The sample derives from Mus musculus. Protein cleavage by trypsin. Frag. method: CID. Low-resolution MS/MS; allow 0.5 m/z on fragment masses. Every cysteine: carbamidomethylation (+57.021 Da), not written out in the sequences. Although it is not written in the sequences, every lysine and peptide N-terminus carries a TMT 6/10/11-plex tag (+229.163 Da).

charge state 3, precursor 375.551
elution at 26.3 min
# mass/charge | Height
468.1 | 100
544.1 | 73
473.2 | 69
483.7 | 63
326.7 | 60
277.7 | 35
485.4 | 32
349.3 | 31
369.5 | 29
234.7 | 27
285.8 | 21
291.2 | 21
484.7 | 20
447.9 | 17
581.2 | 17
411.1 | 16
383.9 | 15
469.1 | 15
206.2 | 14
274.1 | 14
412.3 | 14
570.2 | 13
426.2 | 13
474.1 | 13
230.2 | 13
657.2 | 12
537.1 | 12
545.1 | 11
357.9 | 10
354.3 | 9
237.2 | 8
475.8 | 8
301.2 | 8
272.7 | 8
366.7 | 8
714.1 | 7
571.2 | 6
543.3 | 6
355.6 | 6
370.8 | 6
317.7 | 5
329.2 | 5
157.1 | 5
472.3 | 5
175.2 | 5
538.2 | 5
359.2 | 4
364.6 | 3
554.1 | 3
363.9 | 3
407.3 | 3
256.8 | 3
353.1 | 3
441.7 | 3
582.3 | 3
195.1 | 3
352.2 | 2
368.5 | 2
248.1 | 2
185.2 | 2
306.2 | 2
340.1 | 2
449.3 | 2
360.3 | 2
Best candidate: QDALGHVR
Assignment confidence: very high, 99%
PTMs: only the fixed ones
Formula: C45[13C]4H82N15[15N]O14
Explained intensity: 54%
Bonds covered: 6 of 7
From protein: 1-acyl-sn-glycerol-3-phosphate acyltransferase epsilon (Agpat5, Q9D1E8)
Peak annotations:
- y2, 274.1
- y3, 411.1
- y3 2+, 206.2
- y4, 468.1
- y4 2+, 234.7
- y5, 581.2
- y5 2+, 291.2
- y6 2+, 326.7
- b2, 473.2
- b3, 544.1
- b4, 657.2
- b4 2+, 329.2
- b6 2+, 426.2
- b7 2+, 475.8
- parent-H2O 3+, 369.5
- y4 isotope, 469.1
- b2 isotope, 474.1
- b3 isotope, 545.1
- y5 isotope, 582.3